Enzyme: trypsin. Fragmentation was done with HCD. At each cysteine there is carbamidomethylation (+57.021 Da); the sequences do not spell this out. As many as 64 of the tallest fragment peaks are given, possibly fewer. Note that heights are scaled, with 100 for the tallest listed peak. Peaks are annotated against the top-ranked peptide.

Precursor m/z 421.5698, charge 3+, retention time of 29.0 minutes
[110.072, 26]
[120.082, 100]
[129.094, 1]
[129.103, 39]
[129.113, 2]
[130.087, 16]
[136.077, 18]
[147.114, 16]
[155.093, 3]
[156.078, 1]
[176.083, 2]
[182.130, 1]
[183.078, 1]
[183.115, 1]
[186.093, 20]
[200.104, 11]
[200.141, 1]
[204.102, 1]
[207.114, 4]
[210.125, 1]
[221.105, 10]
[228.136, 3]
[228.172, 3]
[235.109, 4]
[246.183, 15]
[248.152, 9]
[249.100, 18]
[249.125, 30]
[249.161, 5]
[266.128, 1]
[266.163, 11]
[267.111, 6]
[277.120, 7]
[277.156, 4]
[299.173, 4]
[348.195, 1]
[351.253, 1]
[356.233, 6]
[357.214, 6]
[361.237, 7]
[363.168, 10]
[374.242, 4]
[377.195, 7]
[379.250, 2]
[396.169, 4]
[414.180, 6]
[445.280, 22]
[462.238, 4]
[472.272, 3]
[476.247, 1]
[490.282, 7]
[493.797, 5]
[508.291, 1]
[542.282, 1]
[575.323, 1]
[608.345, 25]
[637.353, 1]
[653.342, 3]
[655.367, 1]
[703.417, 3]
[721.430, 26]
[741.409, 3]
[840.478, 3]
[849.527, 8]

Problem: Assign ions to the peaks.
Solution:
m/z 147.11: y1
m/z 246.18: y2
m/z 374.24: y3
m/z 445.28: y4
m/z 608.35: y5
m/z 721.43: y6
m/z 849.53: y7
m/z 493.80: y8++
m/z 277.12: b2
m/z 414.18: b3
m/z 655.37: b5
m/z 129.10: y1-H2O
m/z 130.09: y1-NH3
m/z 228.17: y2-H2O
m/z 356.23: y3-H2O
m/z 357.21: y3-NH3
m/z 396.17: b3-H2O
m/z 637.35: b5-H2O
m/z 249.13: a2
m/z 200.10: internal AQ
m/z 200.14: internal QV-CO
m/z 207.11: internal YA-CO
m/z 228.14: internal QV
m/z 235.11: internal YA
m/z 249.10: internal EH-H2O
m/z 249.16: internal LY-CO
m/z 266.16: internal HK
m/z 267.11: internal EH
m/z 277.16: internal LY
m/z 299.17: internal AQV
m/z 348.20: internal LYA
m/z 363.17: internal YAQ
m/z 379.25: internal HKL
m/z 462.24: internal YAQV
m/z 508.29: internal EHKL
m/z 110.07: imm H
m/z 120.08: imm F
m/z 136.08: imm Y

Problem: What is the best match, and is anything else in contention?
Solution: FEHKLYAQVK - 99%

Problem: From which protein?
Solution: E3 ubiquitin-protein ligase ARIH1 (ARIH1, Q9Y4X5), residues 430 to 439.

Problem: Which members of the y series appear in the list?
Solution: y1, y2, y3, y4, y5, y6, y7 and y8.